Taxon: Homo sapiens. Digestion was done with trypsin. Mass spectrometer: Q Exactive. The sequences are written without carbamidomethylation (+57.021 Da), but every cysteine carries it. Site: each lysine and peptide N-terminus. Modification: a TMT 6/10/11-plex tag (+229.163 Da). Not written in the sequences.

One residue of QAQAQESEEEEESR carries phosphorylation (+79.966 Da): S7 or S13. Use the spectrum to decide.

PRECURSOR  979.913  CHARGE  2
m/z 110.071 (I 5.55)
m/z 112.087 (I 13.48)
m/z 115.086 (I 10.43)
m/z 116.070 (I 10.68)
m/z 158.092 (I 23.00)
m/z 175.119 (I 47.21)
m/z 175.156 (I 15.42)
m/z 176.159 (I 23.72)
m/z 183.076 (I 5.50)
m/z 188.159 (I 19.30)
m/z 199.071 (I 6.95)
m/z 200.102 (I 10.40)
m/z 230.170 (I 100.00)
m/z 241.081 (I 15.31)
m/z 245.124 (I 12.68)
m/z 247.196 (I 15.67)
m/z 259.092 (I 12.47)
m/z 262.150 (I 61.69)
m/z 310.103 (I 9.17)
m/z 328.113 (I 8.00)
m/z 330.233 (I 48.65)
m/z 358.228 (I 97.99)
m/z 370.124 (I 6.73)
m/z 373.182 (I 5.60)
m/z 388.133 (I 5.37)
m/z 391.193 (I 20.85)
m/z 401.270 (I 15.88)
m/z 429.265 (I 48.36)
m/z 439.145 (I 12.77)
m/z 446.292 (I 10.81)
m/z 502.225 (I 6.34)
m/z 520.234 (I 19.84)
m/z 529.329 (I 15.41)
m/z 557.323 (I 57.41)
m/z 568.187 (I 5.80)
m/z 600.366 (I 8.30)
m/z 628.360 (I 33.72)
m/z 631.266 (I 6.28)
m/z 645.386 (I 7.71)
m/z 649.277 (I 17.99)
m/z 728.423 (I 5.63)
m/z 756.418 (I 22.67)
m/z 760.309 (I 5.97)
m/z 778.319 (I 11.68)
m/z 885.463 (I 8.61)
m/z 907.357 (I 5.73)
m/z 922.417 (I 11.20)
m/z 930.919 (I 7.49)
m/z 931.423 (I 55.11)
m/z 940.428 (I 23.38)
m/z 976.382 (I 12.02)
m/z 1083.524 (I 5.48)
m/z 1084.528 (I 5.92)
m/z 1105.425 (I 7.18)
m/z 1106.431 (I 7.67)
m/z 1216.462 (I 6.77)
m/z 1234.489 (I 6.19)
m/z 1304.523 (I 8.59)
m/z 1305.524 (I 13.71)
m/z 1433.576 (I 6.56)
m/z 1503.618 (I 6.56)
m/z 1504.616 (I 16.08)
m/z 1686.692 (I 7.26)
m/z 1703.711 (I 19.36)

It sits on S7: QAQAQES[Phospho]EEEEESR. ion(s): y2 at 262.150, y3 at 391.193 and y4 at 520.234 | fits: S7 | does not fit: S13.

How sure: 0.99
Ions assigned:
m/z 175.12: y1
m/z 262.15: y2
m/z 391.19: y3
m/z 520.23: y4
m/z 649.28: y5
m/z 778.32: y6
m/z 907.36: y7
m/z 358.23: b1
m/z 429.27: b2
m/z 557.32: b3
m/z 628.36: b4
m/z 756.42: b5
m/z 885.46: b6
m/z 158.09: y1-NH3
m/z 245.12: y2-NH3
m/z 373.18: y3-H2O
m/z 502.23: y4-H2O
m/z 631.27: y5-H2O
m/z 760.31: y6-H2O
m/z 976.38: y8-H3PO4
m/z 1105.43: y9-H3PO4
m/z 1304.52: y11-H3PO4
m/z 1503.62: y13-H3PO4
m/z 1083.52: b8-H3PO4
m/z 330.23: a1
m/z 401.27: a2
m/z 529.33: a3
m/z 600.37: a4
m/z 728.42: a5
m/z 930.92: parent-H3PO4 2+
m/z 200.10: internal-AQ
m/z 241.08: internal-EE-H2O
m/z 259.09: internal-EE
m/z 370.12: internal-EEE-H2O
m/z 388.13: internal-EEE
m/z 112.09: imm. R-NH3
m/z 230.17: intact tag
m/z 1084.53: b8-H3PO4 13C
m/z 1106.43: y9-H3PO4 13C
m/z 1305.52: y11-H3PO4 13C